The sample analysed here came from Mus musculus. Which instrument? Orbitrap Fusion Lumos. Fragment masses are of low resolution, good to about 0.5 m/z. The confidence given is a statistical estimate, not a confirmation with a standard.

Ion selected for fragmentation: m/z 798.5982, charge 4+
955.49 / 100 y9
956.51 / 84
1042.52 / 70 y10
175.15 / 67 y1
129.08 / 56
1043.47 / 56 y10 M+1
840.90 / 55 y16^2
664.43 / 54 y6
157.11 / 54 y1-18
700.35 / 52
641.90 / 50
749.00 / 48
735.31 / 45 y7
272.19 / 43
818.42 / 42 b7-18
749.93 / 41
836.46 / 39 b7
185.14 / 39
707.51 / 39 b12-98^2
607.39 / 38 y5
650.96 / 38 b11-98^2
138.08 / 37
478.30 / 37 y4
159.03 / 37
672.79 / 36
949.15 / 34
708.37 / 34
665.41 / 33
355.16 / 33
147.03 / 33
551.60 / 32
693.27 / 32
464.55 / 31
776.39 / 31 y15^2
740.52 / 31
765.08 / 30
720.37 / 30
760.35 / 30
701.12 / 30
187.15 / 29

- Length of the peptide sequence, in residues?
  Number of residues: 28.

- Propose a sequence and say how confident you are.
  EPERPVQHEES[+79.9663]IEGEADHSGYAGEVGFR
How sure: 99%

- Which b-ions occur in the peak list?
  b7.

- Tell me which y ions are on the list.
  y1, y4, y5, y6, y7, y9, y10, y15 and y16.

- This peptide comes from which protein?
  Ubiquitin recognition factor in ER-associated degradation protein 1 (Ufd1, P70362), residues 199 to 226.

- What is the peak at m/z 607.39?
  The peak at m/z 607.39 is assigned to y5, which represents the last 5 residues (EVGFR), charge 1+.